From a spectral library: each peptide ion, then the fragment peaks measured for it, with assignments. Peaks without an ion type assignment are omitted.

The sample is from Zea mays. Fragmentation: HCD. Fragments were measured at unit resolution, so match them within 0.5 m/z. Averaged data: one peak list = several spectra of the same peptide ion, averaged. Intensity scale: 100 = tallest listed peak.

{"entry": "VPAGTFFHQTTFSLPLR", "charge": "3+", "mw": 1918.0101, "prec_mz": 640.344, "peaks": [[862.19, 100.0, "y15++"], [934.62, 73.5, "y8"], [826.71, 57.6, "y14++"], [1062.67, 54.6, "y9"], [607.63, 53.9, "y16+++"], [833.63, 47.2, "y7"], [732.55, 38.7, "y6"], [910.77, 38.2, "y16++"], [169.09, 37.4, "a2"], [385.29, 36.2, "y3"], [585.49, 34.5, "y5"], [600.58, 33.7, "y10++"], [1199.69, 31.7, "y10"], [175.11, 31.6, "y1"], [935.62, 30.4, "y8 isotope"], [1063.64, 22.6, "y9 isotope"], [368.28, 19.1, "y3-NH3"], [834.65, 18.2, "y7 isotope"], [573.44, 16.7, "b6"], [1200.73, 15.3, "y10 isotope"], [523.03, 14.4, "y9-H2O++"], [747.76, 13.4, "y12++"], [673.85, 12.7, "y11++"], [197.14, 12.4, "b2"], [1045.62, 12.3, "y9-NH3"], [591.50, 12.2, "y10-H2O++"], [586.51, 11.3, "y5 isotope"], [733.52, 11.1, "y6 isotope"], [288.13, 10.3, "y2"], [498.40, 9.9, "y4"]]}
Probability: 99%

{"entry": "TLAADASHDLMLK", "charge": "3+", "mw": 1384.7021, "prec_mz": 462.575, "peaks": [[187.23, 100.0, "a2"], [147.19, 15.5, "y1"], [586.47, 11.1, "y11++"], [843.51, 11.0, "y7"], [215.14, 10.6, "b2"], [550.96, 9.2, "y10++"], [1029.56, 8.5, "y9"], [515.45, 8.5, "y9++"], [457.90, 8.1, "y8++"], [260.23, 8.1, "y2"], [756.47, 8.0, "y6"], [130.19, 7.7, "y1-NH3"], [619.43, 6.1, "y5"], [914.64, 5.5, "y8"], [504.39, 4.9, "y4"], [422.31, 4.7, "y7++"], [391.31, 3.7, "y3"], [757.54, 2.5, "y6 isotope"], [844.47, 2.3, "y7 isotope"], [1030.60, 2.0, "y9 isotope"]]}
Probability: 99%

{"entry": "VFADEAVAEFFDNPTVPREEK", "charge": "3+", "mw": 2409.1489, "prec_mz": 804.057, "peaks": [[658.46, 100.0, "y5"], [955.63, 53.1, "y8"], [1069.64, 40.6, "y9"], [1082.81, 31.8, "y19++"], [659.46, 26.8, "y5 isotope"], [840.15, 26.2, "y14++"], [387.25, 21.2, "y3-H2O"], [1331.77, 20.4, "y11"], [1184.67, 20.4, "y10"], [956.62, 18.7, "y8 isotope"], [1070.64, 18.2, "y9 isotope"], [1478.83, 17.5, "y12"], [889.71, 17.2, "y15++"], [925.21, 15.6, "y16++"], [1678.93, 15.1, "y14"], [757.53, 12.1, "y6"], [1479.80, 11.1, "y12 isotope"], [1332.77, 10.7, "y11 isotope"], [1607.86, 10.3, "y13"], [1185.67, 9.7, "y10 isotope"], [1679.90, 9.4, "y14 isotope"], [1156.35, 9.4, "y20++"], [641.44, 8.5, "y5-NH3"], [633.40, 8.4, "b6"], [1608.88, 6.3, "y13 isotope"], [615.39, 5.9, "b6-H2O"], [640.46, 5.4, "y5-H2O"], [827.53, 5.2, "b15++"], [1461.80, 3.5, "y12-NH3"], [1661.88, 2.9, "y14-NH3"]]}
Probability: 99%

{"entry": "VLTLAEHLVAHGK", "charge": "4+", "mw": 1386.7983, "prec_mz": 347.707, "peaks": [[187.15, 100.0, "y2-NH3"], [185.23, 46.2, "a2"], [204.19, 37.7, "y2"], [341.25, 27.6, "y3"], [624.47, 25.7, "y6"], [381.46, 21.8, "y7++"], [213.24, 17.8, "b2"], [412.21, 14.2, "y4"], [511.33, 14.0, "y5"], [147.21, 12.3, "y1"], [195.18, 12.1, "b2-H2O"], [324.18, 10.9, "y3-NH3"], [761.50, 9.3, "y7"]]}
Probability: 99%

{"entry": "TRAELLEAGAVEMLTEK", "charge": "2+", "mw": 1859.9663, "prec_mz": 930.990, "peaks": [[1240.74, 100.0, "b12"], [147.16, 95.3, "y1"], [621.44, 89.8, "y5"], [922.08, 89.0, "prec-H2O++"], [1012.59, 75.9, "b10"], [1241.71, 70.5, "b12 isotope"], [1371.78, 65.5, "b13"], [813.54, 61.9, "b7"], [377.29, 61.2, "y3"], [258.15, 55.5, "b2"], [1111.62, 52.5, "b11"], [490.43, 51.8, "y4"], [1484.88, 50.4, "b14"], [507.02, 48.0, "b10++"], [458.31, 46.2, "b4"], [622.38, 44.1, "y5 isotope"], [471.42, 44.1, "b9++"], [1372.75, 43.8, "b13 isotope"], [1112.66, 40.7, "b11 isotope"], [1013.62, 40.0, "b10 isotope"], [276.23, 37.7, "y2"], [556.55, 36.6, "b11++"], [684.57, 32.6, "b6"], [814.54, 31.8, "b7 isotope"], [884.68, 29.7, "b8"], [571.49, 29.2, "b5"], [941.72, 27.4, "b9"], [329.27, 26.6, "b3"]]}
Probability: 99%